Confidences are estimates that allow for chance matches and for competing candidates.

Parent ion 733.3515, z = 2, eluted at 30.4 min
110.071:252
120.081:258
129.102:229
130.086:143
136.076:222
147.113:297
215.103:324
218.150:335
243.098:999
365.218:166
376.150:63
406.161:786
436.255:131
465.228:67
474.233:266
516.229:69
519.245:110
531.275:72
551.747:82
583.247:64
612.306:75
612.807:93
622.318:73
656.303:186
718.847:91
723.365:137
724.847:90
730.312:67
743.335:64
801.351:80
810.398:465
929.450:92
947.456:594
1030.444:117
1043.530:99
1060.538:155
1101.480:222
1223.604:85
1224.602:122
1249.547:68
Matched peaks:
| m/z | ion |
|---|---|
| 147.113 | y1 +K |
| 218.150 | y2 +A |
| 365.218 | y3 +F |
| 436.255 | y4 +A |
| 622.318 | y6 +GE |
| 723.365 | y7 +T |
| 810.398 | y8 +S |
| 947.456 | y9 +H |
| 474.233 | y9++ |
| 1060.538 | y10 +I |
| 1223.604 | y11 +Y |
| 612.306 | y11++ |
| 243.098 | b2 +(+26)-SE |
| 406.161 | b3 +Y |
| 519.245 | b4 +I |
| 656.303 | b5 +H |
| 743.335 | b6 +S |
| 1030.444 | b9 +TGE |
| 1101.480 | b10 +A |
| 129.102 | y1-H2O |
| 130.086 | y1-NH3 |
| 929.450 | y9-H2O |
| 465.228 | y9-H2O++ |
| 215.103 | a2 |
| 110.071 | imm. H |
| 120.081 | imm. F |
| 136.076 | imm. Y |
| 612.807 | y11++ isotope |
| 1224.602 | y11 isotope |
Top candidate: (+26)-SEYIHSTGEAFAK
How sure: good
Modifications: an acetaldehyde adduct on the N-terminus
Theoretical neutral mass: 1464.6885 Da
Error: -0.0 ppm
Share of listed intensity explained: 89%
Bonds covered: 10 of 12

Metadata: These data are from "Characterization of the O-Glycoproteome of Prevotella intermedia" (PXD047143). Sampled organism(s): Prevotella intermedia ATCC 25611 = DSM 20706. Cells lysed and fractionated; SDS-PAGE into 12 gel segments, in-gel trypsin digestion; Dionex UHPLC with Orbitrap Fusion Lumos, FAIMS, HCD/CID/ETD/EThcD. Sample details: strain: ATCC 25611. The enzyme used for digestion was trypsin. Recorded on Orbitrap Fusion Lumos.